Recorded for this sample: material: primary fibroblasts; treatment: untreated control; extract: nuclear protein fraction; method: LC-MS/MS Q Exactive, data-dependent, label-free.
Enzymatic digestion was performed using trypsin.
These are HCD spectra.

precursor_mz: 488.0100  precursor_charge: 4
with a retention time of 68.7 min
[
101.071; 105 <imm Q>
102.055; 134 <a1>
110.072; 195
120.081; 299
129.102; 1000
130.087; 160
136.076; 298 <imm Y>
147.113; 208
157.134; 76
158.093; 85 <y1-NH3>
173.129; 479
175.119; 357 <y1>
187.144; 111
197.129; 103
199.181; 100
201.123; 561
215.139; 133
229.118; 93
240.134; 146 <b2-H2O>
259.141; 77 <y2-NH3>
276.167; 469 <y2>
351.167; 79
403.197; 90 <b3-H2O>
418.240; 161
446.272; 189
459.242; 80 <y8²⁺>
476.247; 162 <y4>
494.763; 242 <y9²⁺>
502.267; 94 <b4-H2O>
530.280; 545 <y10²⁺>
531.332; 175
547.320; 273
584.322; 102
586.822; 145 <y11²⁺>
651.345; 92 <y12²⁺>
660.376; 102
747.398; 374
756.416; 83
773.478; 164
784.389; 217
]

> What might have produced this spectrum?
EKYVQELAAVRADAETR
Reliability: 99%
Competing matches: n/a

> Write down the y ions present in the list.
y1, y2, y4, y8, y9, y10, y11 and y12.

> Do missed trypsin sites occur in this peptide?
The enzyme failed to cut after K2 and R11, giving a count of 2.

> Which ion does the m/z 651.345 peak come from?
The ion y12²⁺ gives the peak at m/z 651.345; it corresponds to the last 12 residues (ELAAVRADAETR), charge 2+.

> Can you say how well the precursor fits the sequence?
Error +4.9 ppm vs. calculated m/z 488.0076.